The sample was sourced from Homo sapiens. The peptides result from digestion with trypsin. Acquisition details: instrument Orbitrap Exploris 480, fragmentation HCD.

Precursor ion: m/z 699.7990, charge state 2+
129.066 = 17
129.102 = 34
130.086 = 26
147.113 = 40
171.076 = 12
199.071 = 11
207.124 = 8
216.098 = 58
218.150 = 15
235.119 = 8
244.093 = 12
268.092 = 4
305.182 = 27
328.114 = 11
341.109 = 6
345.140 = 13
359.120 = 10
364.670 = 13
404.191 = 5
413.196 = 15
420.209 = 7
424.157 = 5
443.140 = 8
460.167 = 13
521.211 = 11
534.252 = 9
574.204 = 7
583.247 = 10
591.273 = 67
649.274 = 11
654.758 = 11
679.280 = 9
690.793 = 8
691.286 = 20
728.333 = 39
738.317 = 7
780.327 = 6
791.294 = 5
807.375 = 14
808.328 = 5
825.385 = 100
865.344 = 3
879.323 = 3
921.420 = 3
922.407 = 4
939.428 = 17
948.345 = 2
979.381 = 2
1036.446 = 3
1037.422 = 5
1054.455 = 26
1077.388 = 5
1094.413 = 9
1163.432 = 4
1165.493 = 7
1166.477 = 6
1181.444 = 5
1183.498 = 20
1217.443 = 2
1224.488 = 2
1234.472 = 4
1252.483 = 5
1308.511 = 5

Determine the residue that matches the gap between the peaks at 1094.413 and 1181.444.
The spacing comes out at 87.031. That corresponds to serine (S), residue mass 87.032.

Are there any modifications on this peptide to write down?
None.

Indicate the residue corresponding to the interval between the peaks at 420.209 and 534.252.
The spacing of 114.043 matches asparagine (N), whose residue mass is 114.043.

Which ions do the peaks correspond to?
825.39  y8
591.27  y6
216.10  b2
147.11  y1
728.33  y7
129.10  y1-H2O
305.18  y3
1054.46  y10
130.09  y1-NH3
1183.50  y11
691.29  prec-NH3^2
939.43  y9
413.20  y8^2
218.15  y2
807.38  y8-H2O
345.14  b3
364.67  y7^2
460.17  b4
244.09  internal NE
521.21  internal PHGND
199.07  b2-NH3
328.11  b3-NH3
649.27  y12^2
359.12  internal NED
583.25  y11-H2O^2
534.25  y5
1094.41  b10
443.14  b4-NH3
690.79  prec-H2O^2
207.12  internal PH-CO
235.12  internal PH
420.21  y4
574.20  b5
1165.49  y11-H2O
780.33  a7
341.11  internal NED-H2O
1166.48  y11-NH3
808.33  b7
791.29  b7-NH3
424.16  internal HGND
1252.48  b12
1037.42  y10-NH3
1181.44  b11
404.19  y8-H2O^2
1077.39  b10-NH3
922.41  y9-NH3
1163.43  b11-H2O
1234.47  b12-H2O
1036.45  y10-H2O
921.42  y9-H2O
865.34  b8
979.38  b9
1224.49  a12

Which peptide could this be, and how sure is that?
{"TNEDNPHGNDSAK": "very high, 99%"}

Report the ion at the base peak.
Assignment for m/z 825.385: y8, i.e. the last 8 residues (PHGNDSAK), charge 1+.